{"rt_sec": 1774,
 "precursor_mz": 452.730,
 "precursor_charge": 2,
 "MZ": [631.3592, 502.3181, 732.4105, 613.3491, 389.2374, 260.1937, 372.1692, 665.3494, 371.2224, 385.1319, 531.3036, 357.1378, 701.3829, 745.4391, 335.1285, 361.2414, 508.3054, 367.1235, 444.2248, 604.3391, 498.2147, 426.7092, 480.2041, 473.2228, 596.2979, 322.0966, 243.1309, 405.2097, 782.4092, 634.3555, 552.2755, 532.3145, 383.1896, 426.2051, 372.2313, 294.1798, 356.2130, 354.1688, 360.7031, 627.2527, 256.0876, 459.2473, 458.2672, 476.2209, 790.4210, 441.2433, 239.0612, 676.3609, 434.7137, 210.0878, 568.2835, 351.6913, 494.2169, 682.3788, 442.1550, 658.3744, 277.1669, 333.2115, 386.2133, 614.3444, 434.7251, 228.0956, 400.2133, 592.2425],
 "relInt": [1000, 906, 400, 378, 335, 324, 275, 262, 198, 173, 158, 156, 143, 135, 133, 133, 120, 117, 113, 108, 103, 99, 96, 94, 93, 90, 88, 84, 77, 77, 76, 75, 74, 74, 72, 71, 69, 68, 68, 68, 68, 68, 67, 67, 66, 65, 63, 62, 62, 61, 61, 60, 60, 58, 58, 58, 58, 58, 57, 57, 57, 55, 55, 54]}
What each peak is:
| m/z | ion |
|---|---|
| 260.19 | y2 +LK |
| 389.24 | y3 +E |
| 502.32 | y4 +L |
| 631.36 | y5 +E |
| 732.41 | y6 +T |
| 371.22 | y3-H2O |
| 613.35 | y5-H2O |
| 386.21 | y7-H2O²⁺ |
| 256.09 | b3-H2O |
| 385.13 | b4-H2O |
| 498.21 | b5-H2O |
| 627.25 | b6-H2O |
| 243.13 | EL internal |
| 356.21 | LEL internal |
| 473.22 | TELE internal |
Candidate peptides:
- DGTELELK [0.99]
Calculated mass: 903.4549 Da
Bonds covered: 5 of 7
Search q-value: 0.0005
Taxon: Homo sapiens
Residues the ladder does not order: D1-G2, L7-K8

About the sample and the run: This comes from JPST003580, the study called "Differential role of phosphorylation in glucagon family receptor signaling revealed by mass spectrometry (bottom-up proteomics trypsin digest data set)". Derived from Homo sapiens. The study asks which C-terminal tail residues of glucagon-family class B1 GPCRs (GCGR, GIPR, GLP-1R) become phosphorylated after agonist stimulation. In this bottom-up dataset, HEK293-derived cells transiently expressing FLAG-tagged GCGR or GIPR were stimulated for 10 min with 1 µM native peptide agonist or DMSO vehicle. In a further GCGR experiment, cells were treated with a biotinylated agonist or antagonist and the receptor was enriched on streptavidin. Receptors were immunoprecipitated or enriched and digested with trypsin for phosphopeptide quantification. Sample details: strain: FreeStyle 293-F; material: cells; treatment: GIP (1-42); dose: 1 µM; time: 10 min. Enzyme: trypsin.